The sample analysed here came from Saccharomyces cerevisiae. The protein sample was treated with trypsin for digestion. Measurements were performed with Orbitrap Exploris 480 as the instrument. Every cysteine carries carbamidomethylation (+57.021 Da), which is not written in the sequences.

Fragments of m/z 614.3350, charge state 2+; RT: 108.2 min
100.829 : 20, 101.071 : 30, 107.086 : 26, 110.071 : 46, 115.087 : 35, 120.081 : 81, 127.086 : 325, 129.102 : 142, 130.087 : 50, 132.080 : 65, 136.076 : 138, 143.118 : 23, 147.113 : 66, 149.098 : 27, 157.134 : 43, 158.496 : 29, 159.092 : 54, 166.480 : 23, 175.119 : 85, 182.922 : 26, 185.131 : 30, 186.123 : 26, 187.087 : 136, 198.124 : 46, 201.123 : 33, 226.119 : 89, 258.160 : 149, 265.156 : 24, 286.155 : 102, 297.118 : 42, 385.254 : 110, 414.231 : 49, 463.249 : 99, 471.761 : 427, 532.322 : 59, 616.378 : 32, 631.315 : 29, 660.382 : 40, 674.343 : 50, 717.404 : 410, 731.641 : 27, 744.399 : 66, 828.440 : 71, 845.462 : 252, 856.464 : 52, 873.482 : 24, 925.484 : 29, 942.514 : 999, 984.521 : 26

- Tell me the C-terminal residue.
  R = arginine.

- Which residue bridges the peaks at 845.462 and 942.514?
  Measured gap 97.052 versus residue mass 97.053: a match to proline (P).

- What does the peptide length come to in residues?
  Length: 10 residues.

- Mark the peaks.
  y1 175.119, y3 385.254, y4 532.322, y5 660.382, y6 717.404, y7 845.462, y8 942.514, y8++ 471.761, b2 286.155, y7-NH3 828.440, y8-NH3 925.484, y8-NH3++ 463.249, a2 258.160, int. PQ-CO 198.124, int. PQ 226.119, Imm-Q 101.071, Imm-F 120.081, Imm-W 159.092

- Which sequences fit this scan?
  VWPQGQFPLR
Confidence in the match: firm

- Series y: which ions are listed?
  y1, y3, y4, y5, y6, y7 and y8.

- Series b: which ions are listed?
  b2.